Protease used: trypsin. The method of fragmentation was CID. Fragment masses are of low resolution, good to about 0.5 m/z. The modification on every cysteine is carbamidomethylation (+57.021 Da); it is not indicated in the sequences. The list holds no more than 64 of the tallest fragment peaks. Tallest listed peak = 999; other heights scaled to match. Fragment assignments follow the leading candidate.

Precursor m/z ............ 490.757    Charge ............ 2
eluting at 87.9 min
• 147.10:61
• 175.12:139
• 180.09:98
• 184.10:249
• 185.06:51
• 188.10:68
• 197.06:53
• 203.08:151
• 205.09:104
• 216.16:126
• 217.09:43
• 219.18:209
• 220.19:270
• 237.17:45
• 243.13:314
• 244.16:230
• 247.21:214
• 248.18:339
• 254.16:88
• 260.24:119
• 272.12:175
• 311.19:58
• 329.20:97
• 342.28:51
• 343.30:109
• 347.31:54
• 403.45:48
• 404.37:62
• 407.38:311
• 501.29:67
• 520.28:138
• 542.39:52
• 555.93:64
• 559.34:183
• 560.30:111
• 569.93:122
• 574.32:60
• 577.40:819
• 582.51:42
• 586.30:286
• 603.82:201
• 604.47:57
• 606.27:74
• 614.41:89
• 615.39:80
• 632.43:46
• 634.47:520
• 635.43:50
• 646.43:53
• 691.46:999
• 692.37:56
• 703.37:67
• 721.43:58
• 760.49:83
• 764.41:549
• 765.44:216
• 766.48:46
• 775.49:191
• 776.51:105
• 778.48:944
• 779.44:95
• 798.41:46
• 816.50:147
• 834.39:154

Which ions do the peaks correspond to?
[(147.10, "y1"), (260.24, "y2"), (407.38, "y3"), (520.28, "y4"), (577.40, "y5"), (634.47, "y6"), (691.46, "y7"), (778.48, "y8"), (203.08, "b2"), (574.32, "b7"), (721.43, "b8"), (834.39, "b9"), (760.49, "y8-18"), (272.12, "b3-18"), (329.20, "b4-18"), (703.37, "b8-18"), (816.50, "b9-18"), (175.12, "a2"), (635.43, "y6 M+1"), (692.37, "y7 M+1"), (779.44, "y8 M+1")]

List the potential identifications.
- DSSGGGLFLK: high